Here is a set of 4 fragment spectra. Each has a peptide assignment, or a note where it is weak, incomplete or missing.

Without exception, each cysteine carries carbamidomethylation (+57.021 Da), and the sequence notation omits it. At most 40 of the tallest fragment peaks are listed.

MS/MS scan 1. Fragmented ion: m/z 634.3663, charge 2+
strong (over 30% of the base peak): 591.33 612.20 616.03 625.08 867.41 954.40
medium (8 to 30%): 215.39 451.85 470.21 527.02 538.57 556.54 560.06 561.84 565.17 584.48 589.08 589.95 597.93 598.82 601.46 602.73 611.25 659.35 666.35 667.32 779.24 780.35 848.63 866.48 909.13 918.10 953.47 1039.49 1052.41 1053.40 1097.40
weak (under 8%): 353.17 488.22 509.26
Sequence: LTVSSLQESGLK(+6) (prob. 80%)
Fragment matches: b5-H2O 470.21 | b5 488.22 | precursor-H2O^2 625.08 | y6 667.32 | y7 780.35 | y8 867.41 | y9 954.40 | y10 1053.40 | b11-H2O 1097.40

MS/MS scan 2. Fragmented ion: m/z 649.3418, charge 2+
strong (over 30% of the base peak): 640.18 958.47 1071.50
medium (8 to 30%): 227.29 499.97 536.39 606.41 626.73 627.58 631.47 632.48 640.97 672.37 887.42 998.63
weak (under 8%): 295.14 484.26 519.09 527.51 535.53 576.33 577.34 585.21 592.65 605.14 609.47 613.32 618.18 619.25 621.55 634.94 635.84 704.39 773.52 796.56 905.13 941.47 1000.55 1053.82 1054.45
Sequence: ILIANTGMDTDK(+6) (prob. 99%)
Share of listed intensity explained: 56%
Cleavages seen: 6 of 11
Organism: Mus musculus
Fragment matches: b2 227.29 | y4 484.26 | y10^2 536.39 | b6-NH3 609.47 | b6 626.73 | precursor-H2O^2 640.18 | y6 672.37 | y7 773.52 | b8-H2O 796.56 | y8 887.42 | y9-NH3 941.47 | y9 958.47 | y10-NH3 1054.45 | y10 1071.50

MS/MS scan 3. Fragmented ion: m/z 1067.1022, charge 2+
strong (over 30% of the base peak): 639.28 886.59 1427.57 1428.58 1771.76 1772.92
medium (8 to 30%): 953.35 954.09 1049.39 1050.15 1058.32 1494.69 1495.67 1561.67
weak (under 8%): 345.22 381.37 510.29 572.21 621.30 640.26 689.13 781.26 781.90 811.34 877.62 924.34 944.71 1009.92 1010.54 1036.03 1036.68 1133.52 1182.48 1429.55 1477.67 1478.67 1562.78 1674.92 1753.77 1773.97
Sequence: NLK(+6)PIK(+6)PMQFLGDEETVR(+6) (prob. 99%)
Share of listed intensity explained: 85%
Cleavages seen: 11 of 17
Organism: Mus musculus
Fragment matches: b3-NH3 345.22 | y3 381.37 | y4 510.29 | b5 572.21 | y5-H2O 621.30 | y5 639.28 | y5 M+1 640.26 | y13^2 781.26 | y7 811.34 | y15^2 886.59 | y8 924.34 | y16^2 953.35 | y17^2 1009.92 | precursor-H2O^2 1058.32 | y10-NH3 1182.48 | y12 1427.57 | y12 M+1 1428.58 | b13-NH3 1477.67 | b13-NH3 M+1 1478.67 | b13 1494.69 | b13 M+1 1495.67 | y13 1561.67 | y13 M+1 1562.78 | y14 1674.92 | y15-H2O 1753.77 | y15 1771.76 | y15 M+1 1772.92

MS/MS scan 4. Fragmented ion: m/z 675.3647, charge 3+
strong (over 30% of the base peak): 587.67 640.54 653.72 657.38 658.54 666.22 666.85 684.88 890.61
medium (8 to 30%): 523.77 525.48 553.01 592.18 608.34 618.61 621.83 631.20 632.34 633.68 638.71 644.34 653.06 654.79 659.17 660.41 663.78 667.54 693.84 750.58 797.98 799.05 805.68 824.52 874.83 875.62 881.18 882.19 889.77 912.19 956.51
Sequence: IIGLDQVAGMSETALPGAFK(+6) (prob. 50%)
Fragment matches: y5 525.48 | y6 638.71 | b6 640.54 | b15^2 750.58

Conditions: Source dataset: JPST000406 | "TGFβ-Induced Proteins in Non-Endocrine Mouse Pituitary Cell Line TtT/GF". Sample source (organism): Mus musculus. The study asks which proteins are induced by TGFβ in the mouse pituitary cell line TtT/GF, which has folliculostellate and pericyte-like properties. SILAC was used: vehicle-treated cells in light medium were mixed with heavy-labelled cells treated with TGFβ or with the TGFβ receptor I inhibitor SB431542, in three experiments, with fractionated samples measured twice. The proteins had been digested by trypsin. Spectra from LTQ Orbitrap. Fragment tolerance: 0.5 m/z.